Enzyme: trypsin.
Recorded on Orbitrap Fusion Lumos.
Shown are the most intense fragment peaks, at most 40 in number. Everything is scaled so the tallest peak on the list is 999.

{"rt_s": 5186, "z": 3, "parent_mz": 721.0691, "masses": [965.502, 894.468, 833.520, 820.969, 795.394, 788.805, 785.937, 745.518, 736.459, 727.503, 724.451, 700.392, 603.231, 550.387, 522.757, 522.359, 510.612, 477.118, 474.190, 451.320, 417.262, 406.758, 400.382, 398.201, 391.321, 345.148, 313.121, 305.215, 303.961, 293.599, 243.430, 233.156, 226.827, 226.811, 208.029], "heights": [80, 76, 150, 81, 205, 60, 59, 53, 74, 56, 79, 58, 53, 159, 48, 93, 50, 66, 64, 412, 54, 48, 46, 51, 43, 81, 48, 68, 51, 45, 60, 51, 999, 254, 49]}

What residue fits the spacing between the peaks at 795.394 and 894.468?
The gap comes to 99.074. The residue that fits is valine (V), residue mass 99.068.

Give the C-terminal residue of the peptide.
Lysine, written K.

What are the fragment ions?
y1 +K[TMTpro] = 451.320; y2 +V = 550.387; y3 +W = 736.459; y4 +P = 833.520; y4²⁺ = 417.262; b4 = 795.394; b5 +V = 894.468; b6 +A = 965.502; whole tag = 305.215

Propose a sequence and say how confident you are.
{"[TMTpro]-NNFDVALSYPWVK[TMTpro]": "99%"}

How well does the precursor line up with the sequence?
The calculated m/z comes out at 721.0694, for an error of -0.5 ppm.